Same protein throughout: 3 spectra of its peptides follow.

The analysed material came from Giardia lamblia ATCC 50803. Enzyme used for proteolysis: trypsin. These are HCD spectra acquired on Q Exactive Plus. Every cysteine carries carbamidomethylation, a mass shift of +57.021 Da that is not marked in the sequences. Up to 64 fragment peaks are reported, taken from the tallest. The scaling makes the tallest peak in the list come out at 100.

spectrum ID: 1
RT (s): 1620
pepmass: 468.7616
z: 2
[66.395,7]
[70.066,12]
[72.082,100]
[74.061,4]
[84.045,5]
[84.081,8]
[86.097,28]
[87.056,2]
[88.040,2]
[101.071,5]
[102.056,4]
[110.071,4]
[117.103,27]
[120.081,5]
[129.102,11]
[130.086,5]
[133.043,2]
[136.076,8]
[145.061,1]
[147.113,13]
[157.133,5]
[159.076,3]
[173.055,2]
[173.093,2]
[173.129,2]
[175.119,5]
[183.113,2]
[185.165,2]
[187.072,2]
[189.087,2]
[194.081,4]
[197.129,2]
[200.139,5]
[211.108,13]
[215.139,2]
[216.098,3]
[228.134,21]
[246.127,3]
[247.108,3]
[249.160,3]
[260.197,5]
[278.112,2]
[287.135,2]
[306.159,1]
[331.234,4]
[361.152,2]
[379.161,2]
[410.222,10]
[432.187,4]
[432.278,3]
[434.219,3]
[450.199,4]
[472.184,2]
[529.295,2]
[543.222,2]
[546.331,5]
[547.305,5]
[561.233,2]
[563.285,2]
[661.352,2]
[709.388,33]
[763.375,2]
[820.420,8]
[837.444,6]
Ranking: {"VQYNTAIK": "99%"}
Peak annotations: [(72.08, "V immonium"), (74.06, "T immonium"), (84.05, "Q-NH3 immonium"), (84.08, "K-NH3 immonium"), (86.10, "L/I immonium"), (87.06, "N immonium"), (101.07, "Q immonium"), (129.10, "y1-H2O"), (130.09, "y1-NH3"), (136.08, "Y immonium"), (147.11, "y1"), (173.09, "internal TA"), (200.14, "a2"), (211.11, "b2-NH3"), (216.10, "internal NT"), (228.13, "b2"), (260.20, "y2"), (278.11, "internal YN"), (287.14, "internal NTA"), (331.23, "y3"), (361.15, "internal YNT-H2O"), (379.16, "internal YNT"), (410.22, "y7-H2O(2+)"), (432.28, "y4"), (450.20, "internal YNTA"), (529.30, "y5-NH3"), (709.39, "y6"), (820.42, "y7-NH3"), (837.44, "y7")]

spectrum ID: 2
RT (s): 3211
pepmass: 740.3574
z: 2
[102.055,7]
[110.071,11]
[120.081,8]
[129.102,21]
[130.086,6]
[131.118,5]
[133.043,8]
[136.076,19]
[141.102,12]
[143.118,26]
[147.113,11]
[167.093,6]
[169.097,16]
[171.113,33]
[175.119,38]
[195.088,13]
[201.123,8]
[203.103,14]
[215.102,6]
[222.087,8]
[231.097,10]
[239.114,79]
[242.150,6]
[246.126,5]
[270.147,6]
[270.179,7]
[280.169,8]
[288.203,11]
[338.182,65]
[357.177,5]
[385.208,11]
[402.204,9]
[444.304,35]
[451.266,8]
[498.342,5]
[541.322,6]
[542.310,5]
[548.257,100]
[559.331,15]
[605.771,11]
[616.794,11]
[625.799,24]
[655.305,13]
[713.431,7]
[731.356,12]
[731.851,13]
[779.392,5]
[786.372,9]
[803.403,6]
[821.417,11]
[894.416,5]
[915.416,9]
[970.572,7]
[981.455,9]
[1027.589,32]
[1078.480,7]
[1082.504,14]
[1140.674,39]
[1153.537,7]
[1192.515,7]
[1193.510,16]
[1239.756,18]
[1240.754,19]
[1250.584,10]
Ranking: {"GLVDYEEDDRLR": "99%"}
Peak annotations: [(102.06, "E immonium"), (136.08, "Y immonium"), (143.12, "a2"), (171.11, "b2"), (175.12, "y1"), (215.10, "internal VD"), (270.18, "b3"), (288.20, "y2"), (385.21, "b4"), (402.20, "y6(2+)"), (444.30, "y3"), (541.32, "y4-H2O"), (548.26, "y8(2+)"), (559.33, "y4"), (605.77, "y9(2+)"), (655.31, "y10(2+)"), (731.36, "precursor-H2O(2+)"), (731.85, "precursor-NH3(2+)"), (786.37, "y6-NH3"), (803.40, "y6"), (915.42, "y7-NH3"), (1078.48, "y8-NH3"), (1192.52, "b10"), (1193.51, "y9-NH3")]
Likely also present: THVLGGSISQPILR (2+), giving b2 239.11, b3 338.18, b4 451.27, y4 498.34, y6 713.43, y9 970.57, y10 1027.59, y11 1140.67

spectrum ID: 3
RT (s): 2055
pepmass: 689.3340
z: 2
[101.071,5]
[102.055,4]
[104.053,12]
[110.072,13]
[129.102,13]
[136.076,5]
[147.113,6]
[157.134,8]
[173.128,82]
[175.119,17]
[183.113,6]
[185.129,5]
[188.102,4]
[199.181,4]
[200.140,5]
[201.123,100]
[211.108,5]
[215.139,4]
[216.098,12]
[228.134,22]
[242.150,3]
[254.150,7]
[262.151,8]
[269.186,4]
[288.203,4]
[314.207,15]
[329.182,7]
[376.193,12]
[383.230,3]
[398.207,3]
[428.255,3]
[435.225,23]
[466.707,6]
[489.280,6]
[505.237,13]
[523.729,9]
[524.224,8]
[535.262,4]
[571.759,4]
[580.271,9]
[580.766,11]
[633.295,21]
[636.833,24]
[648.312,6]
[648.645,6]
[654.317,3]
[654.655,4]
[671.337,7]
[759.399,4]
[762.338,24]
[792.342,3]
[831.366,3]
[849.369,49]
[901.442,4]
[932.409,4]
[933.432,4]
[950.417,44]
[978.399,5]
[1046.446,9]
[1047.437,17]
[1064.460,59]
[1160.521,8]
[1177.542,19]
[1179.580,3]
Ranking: {"SLLNTSEQENSR": "99%"}
Peak annotations: [(101.07, "Q immonium"), (102.06, "E immonium"), (173.13, "a2"), (175.12, "y1"), (183.11, "b2-H2O"), (188.10, "internal NT-CO"), (200.14, "internal LN-CO"), (201.12, "b2"), (216.10, "internal NT"), (228.13, "internal LN"), (262.15, "y2"), (314.21, "b3"), (329.18, "internal LNT"), (376.19, "y3"), (428.26, "b4"), (466.71, "y8-H2O(2+)"), (505.24, "y4"), (523.73, "y9-H2O(2+)"), (524.22, "y9-NH3(2+)"), (580.27, "y10-H2O(2+)"), (580.77, "y10-NH3(2+)"), (633.30, "y5"), (762.34, "y6"), (831.37, "y7-H2O"), (849.37, "y7"), (932.41, "y8-H2O"), (950.42, "y8"), (1046.45, "y9-H2O"), (1047.44, "y9-NH3"), (1064.46, "y9"), (1160.52, "y10-NH3"), (1177.54, "y10")]

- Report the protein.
  Ankyrin repeat protein 1 (GL50803_0041212, A0A644EYT1, Giardia intestinalis).